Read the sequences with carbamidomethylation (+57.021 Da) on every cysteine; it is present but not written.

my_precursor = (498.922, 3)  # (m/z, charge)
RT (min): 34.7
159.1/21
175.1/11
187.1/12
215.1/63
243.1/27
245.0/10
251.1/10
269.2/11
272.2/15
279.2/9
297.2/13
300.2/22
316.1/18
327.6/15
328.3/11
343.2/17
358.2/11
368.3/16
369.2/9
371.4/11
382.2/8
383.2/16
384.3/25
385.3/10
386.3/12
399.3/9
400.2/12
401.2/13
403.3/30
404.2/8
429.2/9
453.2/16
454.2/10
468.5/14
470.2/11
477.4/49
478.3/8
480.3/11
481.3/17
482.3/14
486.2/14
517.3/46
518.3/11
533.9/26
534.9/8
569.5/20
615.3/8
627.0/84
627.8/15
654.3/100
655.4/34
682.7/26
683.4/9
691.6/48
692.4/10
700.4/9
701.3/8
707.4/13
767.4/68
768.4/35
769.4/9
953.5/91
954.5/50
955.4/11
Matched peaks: {"y5": 654.3, "y7": 953.5, "y10^2": 627.0, "y6": 767.4, "a2": 215.1, "y7+i": 954.5, "y7^2": 477.4, "y11^2": 691.6, "y4": 517.3, "y6+i": 768.4, "y5+i": 655.4, "y3": 403.3, "b2": 243.1, "y8^2": 533.9, "y6^2": 384.3, "imm W": 159.1, "y9^2": 569.5, "a4": 401.2, "b3": 358.2, "y1": 175.1, "y4+i": 518.3, "b4": 429.2, "y3+i": 404.2}
Leading candidate: LEDAIWLHNPMR (99%)
Mods: none | Molecular formula: C67H103N19O18S | Theoretical neutral mass: 1493.7449 Da | Explained intensity: 64% | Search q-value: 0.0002

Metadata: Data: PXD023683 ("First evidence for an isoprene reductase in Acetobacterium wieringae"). Recorded for this sample: organism: enrichment culture (Acetobacterium wieringae and Comamonas sp.); material: cells; medium: H2/bicarbonate minimal medium; treatment: isoprene; time: 10 days. Proteolysis was carried out with trypsin. Instrument and fragmentation method: Orbitrap Fusion Lumos, HCD. Fragment tolerance: 0.5 m/z.